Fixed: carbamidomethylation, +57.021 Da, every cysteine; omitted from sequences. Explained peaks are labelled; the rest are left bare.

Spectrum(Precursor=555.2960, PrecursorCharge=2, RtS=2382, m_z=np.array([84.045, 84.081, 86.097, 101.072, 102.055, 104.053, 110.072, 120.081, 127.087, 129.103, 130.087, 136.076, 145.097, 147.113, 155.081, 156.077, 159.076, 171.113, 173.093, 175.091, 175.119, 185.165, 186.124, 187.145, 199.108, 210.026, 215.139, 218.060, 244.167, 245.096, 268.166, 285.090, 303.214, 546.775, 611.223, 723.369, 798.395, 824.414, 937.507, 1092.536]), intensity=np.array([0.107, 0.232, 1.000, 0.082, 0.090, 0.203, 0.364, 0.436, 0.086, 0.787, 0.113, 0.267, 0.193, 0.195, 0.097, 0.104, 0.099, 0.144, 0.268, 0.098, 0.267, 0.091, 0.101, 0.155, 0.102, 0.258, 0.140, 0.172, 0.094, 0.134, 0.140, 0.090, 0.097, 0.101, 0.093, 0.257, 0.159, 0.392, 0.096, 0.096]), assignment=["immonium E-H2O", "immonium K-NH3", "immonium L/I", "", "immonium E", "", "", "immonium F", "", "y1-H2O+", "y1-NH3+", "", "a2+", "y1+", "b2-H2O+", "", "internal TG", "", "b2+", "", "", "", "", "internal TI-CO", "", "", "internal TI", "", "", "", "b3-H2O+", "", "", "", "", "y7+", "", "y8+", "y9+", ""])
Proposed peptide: ATITGETFAAK
ID confidence: probable
Runners-up: none close
Modifications: none | Intensity explained: 60% | Bond coverage: 4 of 10 | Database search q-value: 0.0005 | Protein: Elongation factor 3 (Esi_0003_0273, D7FW62) | Protein positions: 106-116 | Protein's organism: Ectocarpus siliculosus | Precursor neutral mass: 1108.577 Da

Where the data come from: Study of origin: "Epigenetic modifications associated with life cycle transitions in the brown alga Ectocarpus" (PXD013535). Biological source: Ectocarpus siliculosus. Experimental condition: strain: Ec32; material: histones from isolated nuclei; extract: acid-extracted histones, SDS-PAGE gel band, protease digest. The peptides result from digestion with trypsin. Recorded with HCD fragmentation (instrument: Q Exactive HF-X).